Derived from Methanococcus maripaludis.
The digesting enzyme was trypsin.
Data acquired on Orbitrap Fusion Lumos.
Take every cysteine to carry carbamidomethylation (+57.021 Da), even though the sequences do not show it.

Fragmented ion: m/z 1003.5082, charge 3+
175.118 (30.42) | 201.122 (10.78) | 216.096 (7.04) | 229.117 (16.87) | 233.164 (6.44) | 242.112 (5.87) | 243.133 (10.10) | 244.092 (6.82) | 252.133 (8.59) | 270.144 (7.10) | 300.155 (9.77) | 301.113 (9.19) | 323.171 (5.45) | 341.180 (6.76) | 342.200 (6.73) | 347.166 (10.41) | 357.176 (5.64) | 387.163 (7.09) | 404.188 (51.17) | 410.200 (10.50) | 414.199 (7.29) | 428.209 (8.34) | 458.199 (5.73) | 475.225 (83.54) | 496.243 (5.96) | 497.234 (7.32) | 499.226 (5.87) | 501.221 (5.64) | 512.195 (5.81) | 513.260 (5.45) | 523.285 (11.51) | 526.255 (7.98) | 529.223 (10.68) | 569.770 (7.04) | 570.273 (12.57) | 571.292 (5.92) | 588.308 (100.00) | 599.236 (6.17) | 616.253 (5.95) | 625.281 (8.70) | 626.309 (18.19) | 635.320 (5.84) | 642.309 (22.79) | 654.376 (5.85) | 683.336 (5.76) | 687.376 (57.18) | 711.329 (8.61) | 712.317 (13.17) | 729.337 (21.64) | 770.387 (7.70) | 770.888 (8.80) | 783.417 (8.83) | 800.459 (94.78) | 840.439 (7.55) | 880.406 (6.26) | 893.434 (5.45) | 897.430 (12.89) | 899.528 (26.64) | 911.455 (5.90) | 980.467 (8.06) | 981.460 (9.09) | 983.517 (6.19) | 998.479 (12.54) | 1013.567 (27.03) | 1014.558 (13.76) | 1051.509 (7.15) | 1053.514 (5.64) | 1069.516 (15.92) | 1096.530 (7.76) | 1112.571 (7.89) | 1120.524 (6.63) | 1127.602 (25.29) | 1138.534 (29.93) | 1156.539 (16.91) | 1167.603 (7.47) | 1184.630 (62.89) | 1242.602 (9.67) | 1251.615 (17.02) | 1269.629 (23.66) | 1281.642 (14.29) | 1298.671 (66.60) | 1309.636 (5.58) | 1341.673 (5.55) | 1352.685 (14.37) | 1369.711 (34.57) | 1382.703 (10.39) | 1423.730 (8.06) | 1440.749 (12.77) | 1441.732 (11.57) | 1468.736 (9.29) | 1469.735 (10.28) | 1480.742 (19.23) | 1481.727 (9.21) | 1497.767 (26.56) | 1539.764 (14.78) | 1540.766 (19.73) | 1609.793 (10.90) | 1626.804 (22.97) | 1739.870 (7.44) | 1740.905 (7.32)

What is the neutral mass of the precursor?
Mass (neutral) 3007.503 Da, computed as (m/z − 1.00728) × 3.

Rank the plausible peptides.
IDIGNESPATASLIEGAANGNNVLVIAGGDR
Match confidence: 99%

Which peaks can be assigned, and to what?
y1	175.12
a2	201.12
NE-CO internal	216.10
b2	229.12
IE internal	243.13
NE internal	244.09
PAT-H2O internal	252.13
PAT internal	270.14
IEG internal	300.16
GNE internal	301.11
PATA internal	341.18
b3	342.20
y3	347.17
SPAT internal	357.18
y4-NH3	387.16
y4	404.19
IGNE internal	414.20
PATAS internal	428.21
y5-NH3	458.20
y5	475.23
b5-NH3	496.24
b5	513.26
y6	588.31
b6-NH3	625.28
b6	642.31
y7	687.38
b7-H2O	711.33
b7-NH3	712.32
b7	729.34
y8	800.46
b9-NH3	880.41
b9	897.43
y9	899.53
b10-H2O	980.47
b10-NH3	981.46
b10	998.48
y10	1013.57
b11-H2O	1051.51
b11	1069.52
y11	1127.60
b12-H2O	1138.53
b12	1156.54
y12-NH3	1167.60
y12	1184.63
b13-H2O	1251.62
b13	1269.63
y13-NH3	1281.64
y13	1298.67
y14-NH3	1352.69
y14	1369.71
b14	1382.70
y15-NH3	1423.73
y15	1440.75
y16-NH3	1480.74
y16	1497.77
y17-NH3	1609.79
y17	1626.80
y18	1739.87

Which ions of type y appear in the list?
y1, y3, y4, y5, y6, y7, y8, y9, y10, y11, y12, y13, y14, y15, y16, y17 and y18.

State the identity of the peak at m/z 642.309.
m/z 642.309: b6, the first 6 residues (IDIGNE), charge 1+.

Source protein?
S-layer protein (TIGR01564 family) (MMP0569, Q6LZQ5), residues 484 to 514.